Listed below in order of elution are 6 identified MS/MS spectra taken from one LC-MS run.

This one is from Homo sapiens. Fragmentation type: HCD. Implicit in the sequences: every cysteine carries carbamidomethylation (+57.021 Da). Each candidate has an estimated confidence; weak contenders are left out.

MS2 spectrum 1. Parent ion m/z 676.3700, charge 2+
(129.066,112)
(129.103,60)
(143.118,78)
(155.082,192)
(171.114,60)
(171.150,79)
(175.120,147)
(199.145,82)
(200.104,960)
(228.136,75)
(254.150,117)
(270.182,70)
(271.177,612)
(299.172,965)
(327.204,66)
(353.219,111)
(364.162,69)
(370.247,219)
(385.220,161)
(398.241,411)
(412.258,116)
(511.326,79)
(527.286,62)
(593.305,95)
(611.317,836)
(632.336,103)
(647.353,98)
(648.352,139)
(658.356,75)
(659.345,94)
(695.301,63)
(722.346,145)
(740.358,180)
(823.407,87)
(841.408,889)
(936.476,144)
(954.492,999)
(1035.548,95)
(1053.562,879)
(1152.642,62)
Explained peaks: 385.220 = y_3 | 611.317 = y_5 | 740.358 = y_6 | 841.408 = y_7 | 954.492 = y_8 | 1053.562 = y_9 | 527.286 = y_9++ | 129.066 = b_2 | 200.104 = b_3 | 299.172 = b_4 | 398.241 = b_5 | 511.326 = b_6 | 129.103 = y_1-H2O | 593.305 = y_5-H2O | 722.346 = y_6-H2O | 936.476 = y_8-H2O | 1035.548 = y_9-H2O | 271.177 = a_4 | 370.247 = a_5 | 143.118 = AV-CO internal | 171.114 = AV internal | 171.150 = VV-CO internal | 199.145 = VV internal | 270.182 = AVV internal | 364.162 = PEH internal
Ranking:
1) GAAVVITEPEHTK - 0.99
Explained intensity: 84%
Protein: Protein RCC2 (RCC2, Q9P258)
Organism: Homo sapiens

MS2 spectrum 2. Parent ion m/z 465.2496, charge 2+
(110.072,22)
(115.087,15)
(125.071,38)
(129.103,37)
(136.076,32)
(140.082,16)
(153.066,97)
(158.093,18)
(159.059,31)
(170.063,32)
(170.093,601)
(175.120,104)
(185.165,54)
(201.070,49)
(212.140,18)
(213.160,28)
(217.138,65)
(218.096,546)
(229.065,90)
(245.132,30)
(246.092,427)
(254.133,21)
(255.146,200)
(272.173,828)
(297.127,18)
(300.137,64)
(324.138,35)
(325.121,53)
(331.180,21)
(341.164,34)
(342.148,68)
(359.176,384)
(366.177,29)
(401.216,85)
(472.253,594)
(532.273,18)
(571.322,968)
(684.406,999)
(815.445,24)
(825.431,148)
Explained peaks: 175.120 = y_1 | 272.173 = y_2 | 401.216 = y_3 | 472.253 = y_4 | 571.322 = y_5 | 684.406 = y_6 | 815.445 = y_7 | 246.092 = b_2 | 359.176 = b_3 | 158.093 = y_1-NH3 | 255.146 = y_2-NH3 | 229.065 = b_2-NH3 | 341.164 = b_3-H2O | 342.148 = b_3-NH3 | 218.096 = a_2 | 331.180 = a_3 | 185.165 = LV-CO internal | 213.160 = LV internal | 217.138 = ML-CO internal | 245.132 = ML internal
Ranking:
1) NMLVAEPR - 0.99
Explained intensity: 80%
Protein: Signal transducer and activator of transcription 1-alpha/beta (STAT1, P42224)
Organism: Homo sapiens

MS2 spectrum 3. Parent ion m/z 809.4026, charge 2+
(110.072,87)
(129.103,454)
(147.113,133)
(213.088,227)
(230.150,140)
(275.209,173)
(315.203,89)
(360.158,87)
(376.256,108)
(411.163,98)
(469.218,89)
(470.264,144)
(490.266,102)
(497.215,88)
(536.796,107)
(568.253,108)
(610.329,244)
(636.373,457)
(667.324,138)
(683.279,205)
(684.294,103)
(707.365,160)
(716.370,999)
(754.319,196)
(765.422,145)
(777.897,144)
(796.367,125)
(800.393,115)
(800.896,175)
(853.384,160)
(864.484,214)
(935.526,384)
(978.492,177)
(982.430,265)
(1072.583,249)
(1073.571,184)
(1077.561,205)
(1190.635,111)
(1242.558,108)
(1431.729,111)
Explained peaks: 147.113 = y_1 | 275.209 = y_2 | 376.256 = y_3 | 636.373 = y_5 | 765.422 = y_6 | 864.484 = y_7 | 935.526 = y_8 | 1072.583 = y_9 | 536.796 = y_9++ | 610.329 = y_10++ | 1431.729 = y_12 | 716.370 = y_12++ | 683.279 = b_6 | 754.319 = b_7 | 853.384 = b_8 | 982.430 = b_9 | 1242.558 = b_11 | 129.103 = y_1-H2O | 707.365 = y_12-H2O++ | 800.393 = parent-H2O++ | 800.896 = parent-NH3++ | 213.088 = PD internal | 230.150 = TK internal | 360.158 = PDF internal | 490.266 = PYTK internal | 497.215 = PDFH internal | 568.253 = PDFHA internal | 667.324 = PDFHAV internal | 110.072 = immonium H
Ranking:
1) GEPDFHAVEPYTKK - 0.99
Explained intensity: 81%
Protein: Signal transducer and activator of transcription 1-alpha/beta (STAT1, P42224)
Organism: Homo sapiens

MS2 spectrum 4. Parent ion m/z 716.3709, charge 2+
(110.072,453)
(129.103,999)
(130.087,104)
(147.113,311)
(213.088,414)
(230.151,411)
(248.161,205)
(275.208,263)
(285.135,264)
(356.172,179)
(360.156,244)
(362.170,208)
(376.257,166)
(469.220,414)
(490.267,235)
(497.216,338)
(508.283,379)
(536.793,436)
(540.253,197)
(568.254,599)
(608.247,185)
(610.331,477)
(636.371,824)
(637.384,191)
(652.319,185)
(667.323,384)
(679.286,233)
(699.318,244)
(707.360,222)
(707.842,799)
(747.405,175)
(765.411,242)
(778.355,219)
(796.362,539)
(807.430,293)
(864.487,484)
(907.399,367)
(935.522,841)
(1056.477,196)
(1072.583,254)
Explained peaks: 147.113 = y_1 | 275.208 = y_2 | 376.257 = y_3 | 636.371 = y_5 | 765.411 = y_6 | 864.487 = y_7 | 935.522 = y_8 | 1072.583 = y_9 | 536.793 = y_9++ | 610.331 = y_10++ | 213.088 = b_2 | 360.156 = b_3 | 497.216 = b_4 | 568.254 = b_5 | 667.323 = b_6 | 796.362 = b_7 | 1056.477 = b_9 | 129.103 = y_1-H2O | 130.087 = y_1-NH3 | 747.405 = y_6-H2O | 778.355 = b_7-H2O | 469.220 = a_4 | 707.360 = parent-H2O++ | 230.151 = TK internal | 285.135 = FH internal | 356.172 = FHA internal | 362.170 = PYT internal | 490.267 = PYTK internal | 110.072 = immonium H
Ranking:
1) PDFHAVEPYTKK - 0.99
Explained intensity: 77%
Protein: Signal transducer and activator of transcription 1-alpha/beta (STAT1, P42224)
Organism: Homo sapiens

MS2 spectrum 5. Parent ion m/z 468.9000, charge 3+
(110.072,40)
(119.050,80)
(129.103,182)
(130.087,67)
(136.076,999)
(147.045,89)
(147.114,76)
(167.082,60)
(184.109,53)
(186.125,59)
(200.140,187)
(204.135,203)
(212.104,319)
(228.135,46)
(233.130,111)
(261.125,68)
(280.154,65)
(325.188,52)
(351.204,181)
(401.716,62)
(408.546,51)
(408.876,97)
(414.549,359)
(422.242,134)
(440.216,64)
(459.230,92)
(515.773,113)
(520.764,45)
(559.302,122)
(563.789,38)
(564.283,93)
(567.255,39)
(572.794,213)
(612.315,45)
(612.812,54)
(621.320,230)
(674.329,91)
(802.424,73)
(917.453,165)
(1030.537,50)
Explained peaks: 147.114 = y_1 | 204.135 = y_2 | 351.204 = y_3 | 422.242 = y_4 | 559.302 = y_5 | 280.154 = y_5++ | 674.329 = y_6 | 802.424 = y_7 | 401.716 = y_7++ | 917.453 = y_8 | 459.230 = y_8++ | 1030.537 = y_9 | 515.773 = y_9++ | 572.794 = y_10++ | 621.320 = y_11++ | 414.549 = y_11+++ | 261.125 = b_2 | 129.103 = y_1-H2O | 130.087 = y_1-NH3 | 186.125 = y_2-H2O | 563.789 = y_10-H2O++ | 564.283 = y_10-NH3++ | 612.315 = y_11-H2O++ | 612.812 = y_11-NH3++ | 233.130 = a_2 | 184.109 = PN-CO internal | 200.140 = NI-CO internal | 212.104 = PN internal | 228.135 = NI internal | 325.188 = PNI internal | 440.216 = PNID internal | 110.072 = immonium H | 136.076 = immonium Y
Ranking:
1) YPNIDKDHAFGK - 0.90
Explained intensity: 91%
Protein: Signal transducer and activator of transcription 1-alpha/beta (STAT1, P42224)
Organism: Homo sapiens

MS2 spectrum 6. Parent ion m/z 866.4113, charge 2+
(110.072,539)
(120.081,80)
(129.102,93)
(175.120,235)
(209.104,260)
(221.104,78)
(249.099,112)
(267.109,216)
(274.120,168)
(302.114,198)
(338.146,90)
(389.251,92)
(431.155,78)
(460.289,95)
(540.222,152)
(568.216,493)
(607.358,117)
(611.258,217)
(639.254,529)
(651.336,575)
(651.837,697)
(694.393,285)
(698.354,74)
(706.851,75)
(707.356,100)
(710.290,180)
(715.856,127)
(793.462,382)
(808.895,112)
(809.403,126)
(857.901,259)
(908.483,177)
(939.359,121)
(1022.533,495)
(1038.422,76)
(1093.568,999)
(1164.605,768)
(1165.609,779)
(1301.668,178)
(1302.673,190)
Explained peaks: 175.120 = y_1 | 389.251 = y_3 | 460.289 = y_4 | 607.358 = y_5 | 694.393 = y_6 | 793.462 = y_7 | 908.483 = y_8 | 1022.533 = y_9 | 1093.568 = y_10 | 1164.605 = y_11 | 1301.668 = y_12 | 651.336 = y_12++ | 715.856 = y_13++ | 808.895 = y_14++ | 302.114 = b_2 | 431.155 = b_3 | 568.216 = b_4 | 639.254 = b_5 | 710.290 = b_6 | 939.359 = b_8 | 1038.422 = b_9 | 706.851 = y_13-H2O++ | 274.120 = a_2 | 540.222 = a_4 | 611.258 = a_5 | 857.901 = parent-NH3++ | 209.104 = HA internal | 249.099 = EH-H2O internal | 267.109 = EH internal | 338.146 = EHA internal | 110.072 = immonium H | 120.081 = immonium F | 651.837 = y_12++ iso1 | 707.356 = y_13-H2O++ iso1 | 809.403 = y_14++ iso1 | 1165.609 = y_11 iso1 | 1302.673 = y_12 iso1
Ranking:
1) DWEHAANDVSFATIR - 0.99
Explained intensity: 98%
Protein: Signal transducer and activator of transcription 1-alpha/beta (STAT1, P42224)
Organism: Homo sapiens